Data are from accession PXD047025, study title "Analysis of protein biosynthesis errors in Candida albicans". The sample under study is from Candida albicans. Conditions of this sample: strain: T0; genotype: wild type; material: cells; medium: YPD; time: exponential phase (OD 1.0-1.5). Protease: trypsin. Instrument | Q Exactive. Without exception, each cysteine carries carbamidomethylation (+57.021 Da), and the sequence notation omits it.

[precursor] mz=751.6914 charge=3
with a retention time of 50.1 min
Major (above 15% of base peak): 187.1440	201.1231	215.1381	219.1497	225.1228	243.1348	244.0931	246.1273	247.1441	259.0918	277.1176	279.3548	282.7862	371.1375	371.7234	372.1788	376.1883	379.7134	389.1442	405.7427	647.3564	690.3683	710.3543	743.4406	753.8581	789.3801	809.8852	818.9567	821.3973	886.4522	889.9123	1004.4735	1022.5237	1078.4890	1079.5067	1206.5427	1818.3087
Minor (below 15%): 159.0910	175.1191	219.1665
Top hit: VFEVCLADLQGSEDHSYRK
Posterior probability: 90%
Mods: only the fixed ones
Elemental formula: C97H149N27O33S
Theoretical neutral mass: 2252.0532 Da
Precursor mass error: -0.4 ppm
Matched intensity: 34%
Cleavages seen: 7 of 18
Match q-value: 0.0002
Species: Candida albicans
Neutral mass: 2252.052 Da
Fragment assignments: {"219.1497": "a2", "247.1441": "b2", "376.1883": "b3", "690.3683": "y5", "809.8852": "y14++", "889.9123": "y15++", "1078.4890": "y9", "1206.5427": "y10"}